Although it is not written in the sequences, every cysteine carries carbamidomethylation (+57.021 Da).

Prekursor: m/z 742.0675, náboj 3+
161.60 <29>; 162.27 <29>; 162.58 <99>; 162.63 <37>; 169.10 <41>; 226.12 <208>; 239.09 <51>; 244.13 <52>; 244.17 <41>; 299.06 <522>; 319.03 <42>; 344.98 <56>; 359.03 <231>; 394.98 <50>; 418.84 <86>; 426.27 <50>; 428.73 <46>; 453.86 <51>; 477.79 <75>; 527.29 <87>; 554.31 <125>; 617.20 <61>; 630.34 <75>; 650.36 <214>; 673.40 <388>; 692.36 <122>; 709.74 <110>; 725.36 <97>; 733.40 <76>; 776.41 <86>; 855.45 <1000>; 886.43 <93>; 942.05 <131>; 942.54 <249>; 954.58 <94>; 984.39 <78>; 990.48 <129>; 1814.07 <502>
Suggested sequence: DKS[+79.9663]PERPPLLGPALPPGFKK
Estimated probability: 60%
Observed mass: 2223.181 Da
Identified fragments:
b2-H2O 226.12
b2 244.13
y9++ 477.79
y6 673.40
b14++ 776.41
y18-H3PO4++ 942.05
y9 954.58
y17 1814.07

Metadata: organism=Carassius carassius. Recorded for this sample: material: brain; extract: phosphopeptides (TiO2 enrichment). Digest: trypsin. The peptides were measured on Q Exactive.